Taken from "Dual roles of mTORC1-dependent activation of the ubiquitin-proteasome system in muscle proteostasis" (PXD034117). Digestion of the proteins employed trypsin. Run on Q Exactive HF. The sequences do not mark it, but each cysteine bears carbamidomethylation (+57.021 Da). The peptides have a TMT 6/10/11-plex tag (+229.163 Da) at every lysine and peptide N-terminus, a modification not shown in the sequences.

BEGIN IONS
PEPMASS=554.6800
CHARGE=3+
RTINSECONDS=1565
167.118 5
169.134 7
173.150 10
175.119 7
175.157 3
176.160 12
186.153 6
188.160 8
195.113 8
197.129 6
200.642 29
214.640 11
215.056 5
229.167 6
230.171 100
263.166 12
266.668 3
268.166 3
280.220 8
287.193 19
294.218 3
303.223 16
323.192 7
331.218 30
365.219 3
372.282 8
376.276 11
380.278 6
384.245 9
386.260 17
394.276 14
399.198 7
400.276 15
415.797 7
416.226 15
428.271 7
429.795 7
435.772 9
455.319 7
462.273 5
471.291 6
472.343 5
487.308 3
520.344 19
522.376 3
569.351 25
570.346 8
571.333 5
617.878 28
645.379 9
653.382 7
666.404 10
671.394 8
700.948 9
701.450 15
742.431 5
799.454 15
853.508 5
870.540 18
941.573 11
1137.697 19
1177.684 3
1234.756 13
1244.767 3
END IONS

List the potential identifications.
TPPPVAPKPGSR [near certain]

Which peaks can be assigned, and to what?
175.119 -> y1 | 230.171 -> intact tag | 268.166 -> internal-PVA | 303.223 -> a1 | 331.218 -> b1 | 365.219 -> internal-PPVA | 399.198 -> y4-NH3 | 400.276 -> a2 | 416.226 -> y4 | 428.271 -> b2 | 435.772 -> y6^2 | 462.273 -> internal-PPPVA | 471.291 -> y7^2 | 569.351 -> y9^2 | 617.878 -> y10^2 | 666.404 -> y11^2 | 853.508 -> y6-NH3 | 870.540 -> y6 | 941.573 -> y7 | 1137.697 -> y9 | 1234.756 -> y10

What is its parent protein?
Synaptopodin 2-like protein (Synpo2l, Q8BWB1), residues 718 to 729.